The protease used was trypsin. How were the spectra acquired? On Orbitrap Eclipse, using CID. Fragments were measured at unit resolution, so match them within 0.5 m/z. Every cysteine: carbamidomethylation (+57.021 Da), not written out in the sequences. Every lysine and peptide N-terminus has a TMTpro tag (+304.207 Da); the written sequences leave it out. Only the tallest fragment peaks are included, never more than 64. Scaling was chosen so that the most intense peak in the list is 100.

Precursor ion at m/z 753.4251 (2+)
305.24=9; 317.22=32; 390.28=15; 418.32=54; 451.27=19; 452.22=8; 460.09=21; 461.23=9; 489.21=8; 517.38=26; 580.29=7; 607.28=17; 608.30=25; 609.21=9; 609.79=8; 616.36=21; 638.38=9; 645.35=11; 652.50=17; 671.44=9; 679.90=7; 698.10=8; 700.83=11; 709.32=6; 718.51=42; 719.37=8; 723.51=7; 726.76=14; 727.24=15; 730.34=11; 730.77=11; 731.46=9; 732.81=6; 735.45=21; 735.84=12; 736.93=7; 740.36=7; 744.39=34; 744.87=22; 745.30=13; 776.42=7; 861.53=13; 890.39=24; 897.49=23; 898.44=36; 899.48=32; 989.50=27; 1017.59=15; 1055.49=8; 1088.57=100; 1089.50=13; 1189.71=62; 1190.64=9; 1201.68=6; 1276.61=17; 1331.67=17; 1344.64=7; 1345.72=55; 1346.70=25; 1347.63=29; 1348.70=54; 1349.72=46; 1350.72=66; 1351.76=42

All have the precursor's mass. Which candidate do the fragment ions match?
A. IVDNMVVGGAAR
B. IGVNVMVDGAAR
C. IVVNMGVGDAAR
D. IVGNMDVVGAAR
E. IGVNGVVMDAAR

C, i.e. IVVNMGVGDAAR.

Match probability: 99%
Ion assignments:
- 317.22: y3
- 390.28: a1
- 418.32: b1
- 489.21: y5
- 517.38: b2
- 616.36: b3
- 645.35: y7
- 730.34: b4
- 744.39: p-H2O++
- 776.42: y8
- 861.53: b5
- 890.39: y9
- 989.50: y10
- 1017.59: b7
- 1088.57: y11
- 1089.50: y11 M+1
- 1189.71: b9
- 1190.64: b9 M+1
- 1331.67: b11